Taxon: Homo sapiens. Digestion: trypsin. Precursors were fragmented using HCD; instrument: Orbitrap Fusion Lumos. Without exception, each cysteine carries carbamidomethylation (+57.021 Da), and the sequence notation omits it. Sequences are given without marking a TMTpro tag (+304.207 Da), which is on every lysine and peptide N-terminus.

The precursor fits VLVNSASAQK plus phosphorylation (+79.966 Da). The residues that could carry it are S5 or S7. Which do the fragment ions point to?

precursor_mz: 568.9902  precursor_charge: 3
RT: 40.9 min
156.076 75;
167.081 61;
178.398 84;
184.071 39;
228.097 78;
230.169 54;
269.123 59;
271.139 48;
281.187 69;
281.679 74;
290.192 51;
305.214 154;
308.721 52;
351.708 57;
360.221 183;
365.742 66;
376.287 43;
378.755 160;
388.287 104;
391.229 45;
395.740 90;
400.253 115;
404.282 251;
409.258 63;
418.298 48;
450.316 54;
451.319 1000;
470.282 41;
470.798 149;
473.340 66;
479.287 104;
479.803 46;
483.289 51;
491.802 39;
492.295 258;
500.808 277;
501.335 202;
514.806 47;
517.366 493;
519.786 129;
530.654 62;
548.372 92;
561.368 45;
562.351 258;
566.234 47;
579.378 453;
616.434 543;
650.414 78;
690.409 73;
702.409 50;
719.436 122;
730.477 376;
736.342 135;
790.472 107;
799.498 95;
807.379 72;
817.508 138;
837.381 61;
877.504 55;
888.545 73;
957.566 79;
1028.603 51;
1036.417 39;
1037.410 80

The residue carrying it is S7: VLVNSAS[+79.9663]AQK. Ion evidence (b5 at 817.508 and b6 at 888.545) fits S7, not S5.

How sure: 99%
Ion assignments: 451.32 is y1, 579.38 is y2, 290.19 is y2(2+), 650.41 is y3, 404.28 is b1, 517.37 is b2, 616.43 is b3, 730.48 is b4, 817.51 is b5, 888.55 is b6, 561.37 is y2-H2O, 562.35 is y2-NH3, 281.68 is y2-NH3(2+), 719.44 is y4-H3PO4, 360.22 is y4-H3PO4(2+), 790.47 is y5-H3PO4, 395.74 is y5-H3PO4(2+), 877.50 is y6-H3PO4, 799.50 is b5-H2O, 957.57 is b7-H3PO4, 1028.60 is b8-H3PO4, 376.29 is a1, 305.21 is intact tag